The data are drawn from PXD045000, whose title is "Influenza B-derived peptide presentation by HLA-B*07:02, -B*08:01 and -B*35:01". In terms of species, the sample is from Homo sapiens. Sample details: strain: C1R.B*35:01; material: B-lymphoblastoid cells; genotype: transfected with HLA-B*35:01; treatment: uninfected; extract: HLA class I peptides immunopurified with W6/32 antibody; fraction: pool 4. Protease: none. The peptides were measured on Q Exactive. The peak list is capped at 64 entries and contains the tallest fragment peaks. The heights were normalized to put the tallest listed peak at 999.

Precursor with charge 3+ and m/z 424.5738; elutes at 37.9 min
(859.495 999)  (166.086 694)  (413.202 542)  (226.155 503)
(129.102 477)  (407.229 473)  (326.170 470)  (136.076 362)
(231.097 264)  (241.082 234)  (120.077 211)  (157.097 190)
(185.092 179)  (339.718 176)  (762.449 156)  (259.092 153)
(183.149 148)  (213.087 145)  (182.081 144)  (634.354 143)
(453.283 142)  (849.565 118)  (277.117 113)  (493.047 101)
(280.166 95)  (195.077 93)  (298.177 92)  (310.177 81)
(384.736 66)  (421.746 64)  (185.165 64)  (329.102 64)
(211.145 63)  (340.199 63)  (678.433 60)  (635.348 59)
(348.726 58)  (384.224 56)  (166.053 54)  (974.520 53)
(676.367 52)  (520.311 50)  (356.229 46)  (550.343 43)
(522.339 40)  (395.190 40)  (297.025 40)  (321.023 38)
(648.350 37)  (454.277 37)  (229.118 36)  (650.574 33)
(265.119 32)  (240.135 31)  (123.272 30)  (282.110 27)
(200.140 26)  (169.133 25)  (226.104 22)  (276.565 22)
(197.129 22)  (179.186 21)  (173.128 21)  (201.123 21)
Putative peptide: SPIDPKNIPKY
Confidence: 0.99
Other possibilities: none
Formula: C59H94N14O17; Precursor mass error: +5.8 ppm; Share of listed intensity explained: 59%; Bonds covered: 9 of 10; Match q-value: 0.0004; Taxon: Homo sapiens; Observed mass: 1270.700 Da; Order not fixed by the main ion series: S1-P2
Peak labels: 136.076 -> immonium Y, 157.097 -> a2+, 182.081 -> y1+, 183.149 -> internal-PI-CO, 185.092 -> b2+, 201.123 -> internal-ID-CO, 211.145 -> internal-PI, 213.087 -> internal-DP, 226.155 -> internal-PK, 229.118 -> internal-ID, 280.166 -> b3-H2O+, 298.177 -> b3+, 310.177 -> y2+, 326.170 -> internal-PID, 340.199 -> internal-PKN, 356.229 -> internal-KNI, 395.190 -> b4-H2O+, 407.229 -> y3+, 413.202 -> b4+, 421.746 -> y7-NH3++, 453.283 -> internal-PKNI, 520.311 -> y4+, 634.354 -> y5+, 762.449 -> y6+, 859.495 -> y7+, 974.520 -> y8+